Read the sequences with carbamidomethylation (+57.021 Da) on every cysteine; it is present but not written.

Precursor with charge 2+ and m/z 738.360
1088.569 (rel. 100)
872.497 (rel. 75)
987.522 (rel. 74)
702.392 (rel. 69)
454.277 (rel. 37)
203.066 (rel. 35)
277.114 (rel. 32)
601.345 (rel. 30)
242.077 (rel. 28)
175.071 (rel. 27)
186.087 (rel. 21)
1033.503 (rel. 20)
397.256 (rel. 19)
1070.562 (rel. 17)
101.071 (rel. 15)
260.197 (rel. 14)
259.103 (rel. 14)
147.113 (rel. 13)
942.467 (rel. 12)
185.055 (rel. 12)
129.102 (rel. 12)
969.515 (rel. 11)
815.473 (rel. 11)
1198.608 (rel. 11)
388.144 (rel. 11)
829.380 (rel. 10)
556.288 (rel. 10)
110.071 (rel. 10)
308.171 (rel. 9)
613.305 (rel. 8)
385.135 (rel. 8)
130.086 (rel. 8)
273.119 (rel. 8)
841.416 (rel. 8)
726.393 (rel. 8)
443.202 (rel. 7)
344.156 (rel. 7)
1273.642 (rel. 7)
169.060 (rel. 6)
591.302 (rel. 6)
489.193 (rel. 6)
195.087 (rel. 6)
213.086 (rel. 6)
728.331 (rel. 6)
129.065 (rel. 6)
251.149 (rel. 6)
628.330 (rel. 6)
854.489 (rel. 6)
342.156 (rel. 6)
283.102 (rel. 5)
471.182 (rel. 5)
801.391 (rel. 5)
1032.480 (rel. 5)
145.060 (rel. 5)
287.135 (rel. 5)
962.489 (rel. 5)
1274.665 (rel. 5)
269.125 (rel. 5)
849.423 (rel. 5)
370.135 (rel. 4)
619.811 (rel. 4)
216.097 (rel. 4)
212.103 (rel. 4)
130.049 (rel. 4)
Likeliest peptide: DSGQTDGLTFGHLK (99%)
Formula: C63H98N18O23 | Monoisotopic mass: 1474.7052 Da | Bonds covered: 11 of 13 | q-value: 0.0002 | Precursor neutral mass: 1474.705 Da
Identified fragments:
1088.569 (rel. 100) <y10>
872.497 (rel. 75) <y8>
987.522 (rel. 74) <y9>
702.392 (rel. 69) <y6>
454.277 (rel. 37) <y4>
203.066 (rel. 35) <b2>
277.114 (rel. 32) <n/a>
601.345 (rel. 30) <y5>
242.077 (rel. 28) <b3-H2O>
175.071 (rel. 27) <a2>
186.087 (rel. 21) <GQ internal>
1033.503 (rel. 20) <n/a>
397.256 (rel. 19) <y3>
1070.562 (rel. 17) <y10-H2O>
101.071 (rel. 15) <imm(Q)>
260.197 (rel. 14) <y2>
259.103 (rel. 14) <n/a>
147.113 (rel. 13) <y1>
942.467 (rel. 12) <n/a>
185.055 (rel. 12) <b2-H2O>
129.102 (rel. 12) <y1-H2O>
969.515 (rel. 11) <y9-H2O>
815.473 (rel. 11) <y7>
1198.608 (rel. 11) <y11-H2O>
388.144 (rel. 11) <b4>
829.380 (rel. 10) <n/a>
556.288 (rel. 10) <n/a>
110.071 (rel. 10) <imm(H)>
308.171 (rel. 9) <GHL internal>
613.305 (rel. 8) <n/a>
385.135 (rel. 8) <n/a>
130.086 (rel. 8) <y1-NH3>
273.119 (rel. 8) <SGQ internal>
841.416 (rel. 8) <n/a>
726.393 (rel. 8) <n/a>
443.202 (rel. 7) <TFGH internal>
344.156 (rel. 7) <n/a>
1273.642 (rel. 7) <y12>
169.060 (rel. 6) <n/a>
591.302 (rel. 6) <n/a>
489.193 (rel. 6) <b5>
195.087 (rel. 6) <GH internal>
213.086 (rel. 6) <n/a>
728.331 (rel. 6) <n/a>
129.065 (rel. 6) <n/a>
251.149 (rel. 6) <HL internal>
628.330 (rel. 6) <y12-H2O 2+>
854.489 (rel. 6) <y8-H2O>
342.156 (rel. 6) <FGH internal>
283.102 (rel. 5) <n/a>
471.182 (rel. 5) <b5-H2O>
801.391 (rel. 5) <n/a>
1032.480 (rel. 5) <n/a>
145.060 (rel. 5) <SG internal>
287.135 (rel. 5) <GQT internal>
962.489 (rel. 5) <n/a>
1274.665 (rel. 5) <n/a>
269.125 (rel. 5) <GQT-H2O internal>
849.423 (rel. 5) <n/a>
370.135 (rel. 4) <b4-H2O>
619.811 (rel. 4) <n/a>
216.097 (rel. 4) <n/a>
212.103 (rel. 4) <n/a>
130.049 (rel. 4) <n/a>

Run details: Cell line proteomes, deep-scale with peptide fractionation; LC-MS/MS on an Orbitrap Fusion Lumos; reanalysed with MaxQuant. Peptides were produced with trypsin as the protease. The data come from Orbitrap Fusion Lumos.